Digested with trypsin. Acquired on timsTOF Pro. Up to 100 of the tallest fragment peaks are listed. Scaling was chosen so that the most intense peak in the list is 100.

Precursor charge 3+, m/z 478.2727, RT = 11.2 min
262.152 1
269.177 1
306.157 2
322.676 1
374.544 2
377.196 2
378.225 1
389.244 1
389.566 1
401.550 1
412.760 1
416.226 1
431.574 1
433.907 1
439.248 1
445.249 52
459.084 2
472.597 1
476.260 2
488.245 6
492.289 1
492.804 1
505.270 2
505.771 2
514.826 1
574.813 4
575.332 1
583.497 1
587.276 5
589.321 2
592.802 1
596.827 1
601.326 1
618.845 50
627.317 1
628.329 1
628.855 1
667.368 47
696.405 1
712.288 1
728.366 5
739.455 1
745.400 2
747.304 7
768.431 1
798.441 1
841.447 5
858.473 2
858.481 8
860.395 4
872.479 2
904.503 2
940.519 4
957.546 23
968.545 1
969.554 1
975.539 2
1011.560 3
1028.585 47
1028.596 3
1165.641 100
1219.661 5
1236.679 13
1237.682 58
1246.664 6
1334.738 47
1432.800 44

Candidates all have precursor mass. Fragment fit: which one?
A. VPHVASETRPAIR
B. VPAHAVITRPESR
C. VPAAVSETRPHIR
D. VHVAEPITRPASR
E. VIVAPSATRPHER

Candidate B. Count the b and y ions that match: 3 for A, 13 for B, 4 for C, 2 for D and 1 for E.

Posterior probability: 0.99
Fragment ions: 262.152: y2, 306.157: int. PAH, 322.676: y5(2+), 445.249: y12(3+), 472.597: parent-17(3+), 476.260: b5, 488.245: y4, 574.813: y10-17(2+), 575.332: b6, 618.845: y11(2+), 627.317: y5-17, 667.368: y12(2+), 728.366: y6-17, 745.400: y6, 841.447: y7-17, 858.481: y7, 940.519: y8-17, 957.546: y8, 1011.560: y9-17, 1028.585: y9, 1165.641: y10, 1219.661: y11-17, 1236.679: y11, 1432.800: parent